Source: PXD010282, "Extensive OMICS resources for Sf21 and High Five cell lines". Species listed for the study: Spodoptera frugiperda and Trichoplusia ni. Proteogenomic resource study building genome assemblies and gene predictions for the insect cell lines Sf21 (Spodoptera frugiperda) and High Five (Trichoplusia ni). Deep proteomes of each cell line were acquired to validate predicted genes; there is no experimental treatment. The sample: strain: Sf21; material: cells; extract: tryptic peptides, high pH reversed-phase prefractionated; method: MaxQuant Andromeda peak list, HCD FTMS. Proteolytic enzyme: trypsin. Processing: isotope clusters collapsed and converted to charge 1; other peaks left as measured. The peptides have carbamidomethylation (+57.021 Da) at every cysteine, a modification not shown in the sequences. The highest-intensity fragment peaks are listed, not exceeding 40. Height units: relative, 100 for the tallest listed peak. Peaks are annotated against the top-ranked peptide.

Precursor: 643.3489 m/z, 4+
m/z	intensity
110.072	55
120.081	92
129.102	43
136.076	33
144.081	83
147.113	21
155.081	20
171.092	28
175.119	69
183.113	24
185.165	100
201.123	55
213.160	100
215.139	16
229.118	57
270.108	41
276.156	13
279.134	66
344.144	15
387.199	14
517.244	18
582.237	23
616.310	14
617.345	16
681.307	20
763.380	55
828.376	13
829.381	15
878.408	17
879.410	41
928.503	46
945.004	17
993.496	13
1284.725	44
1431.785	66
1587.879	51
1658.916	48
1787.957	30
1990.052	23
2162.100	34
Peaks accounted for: 185.17 a2+, 213.16 b2+, 120.08 immonium F, 175.12 y1+, 1431.79 y12+, 110.07 immonium H, 201.12 int(SL), 1587.88 y14+, 1658.92 y15+, 928.50 y8+, 1284.73 y11+, 270.11 int(PGD), 2162.10 y20+, 136.08 immonium Y, 1787.96 y16+, 183.11 int(SL-H2O), 1990.05 y18+, 155.08 int(PG), 945.00 y17++
Proposed peptide: VLVPGDTTEAGVFSLRPATAYHIR [fairly confident]
Mods: none | Elemental formula: C116H184N32O34 | Theoretical neutral mass: 2569.3653 Da | Explained intensity: 61% | Bond coverage: 11 of 23 | Taxon: Spodoptera frugiperda | Neutral mass: 2569.366 Da